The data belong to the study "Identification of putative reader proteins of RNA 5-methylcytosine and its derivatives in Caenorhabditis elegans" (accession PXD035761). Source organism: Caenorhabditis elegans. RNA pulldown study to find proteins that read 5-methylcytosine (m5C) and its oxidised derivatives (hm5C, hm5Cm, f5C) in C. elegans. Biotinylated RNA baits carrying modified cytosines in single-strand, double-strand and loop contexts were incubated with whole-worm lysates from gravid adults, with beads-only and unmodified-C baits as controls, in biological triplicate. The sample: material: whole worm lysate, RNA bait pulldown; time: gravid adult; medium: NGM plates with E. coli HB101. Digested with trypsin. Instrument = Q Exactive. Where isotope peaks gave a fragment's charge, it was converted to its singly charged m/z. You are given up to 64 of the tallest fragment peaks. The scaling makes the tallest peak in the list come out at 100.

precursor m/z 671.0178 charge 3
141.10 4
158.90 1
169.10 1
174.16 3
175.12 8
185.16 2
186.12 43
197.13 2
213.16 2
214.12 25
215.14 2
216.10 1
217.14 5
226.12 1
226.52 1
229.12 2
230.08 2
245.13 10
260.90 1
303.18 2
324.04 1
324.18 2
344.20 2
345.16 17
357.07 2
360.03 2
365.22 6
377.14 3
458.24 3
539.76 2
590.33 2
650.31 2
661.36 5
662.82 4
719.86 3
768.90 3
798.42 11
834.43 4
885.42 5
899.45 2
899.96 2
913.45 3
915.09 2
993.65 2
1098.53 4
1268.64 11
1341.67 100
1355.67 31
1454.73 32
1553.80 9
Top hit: NVMLVVSGLNADHATSVQR (confident)
PTMs: none | Precursor mass error: -0.0 ppm | Cleavages seen: 13 of 18 | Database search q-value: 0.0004 | Source protein: Translation initiation factor eIF2B subunit epsilon (eif-2bepsilon, Q18994) | Residues: 67-85 | Protein's organism: Caenorhabditis elegans | Neutral mass: 2010.032 Da | Order not shown by the fragments: N1-V2, G8-L9, N10-A11, T15-V17
Peak assignments:
175.12 → y1
303.18 → y2
590.33 → y5
661.36 → y6
798.42 → y7
913.45 → y8
1098.53 → y10
1268.64 → y12
1355.67 → y13
1454.73 → y14
1553.80 → y15
214.12 → b2
345.16 → b3
458.24 → b4
186.12 → a2
185.16 → internal-LV-CO
213.16 → internal-LV
217.14 → internal-ML-CO
245.13 → internal-ML
344.20 → internal-VML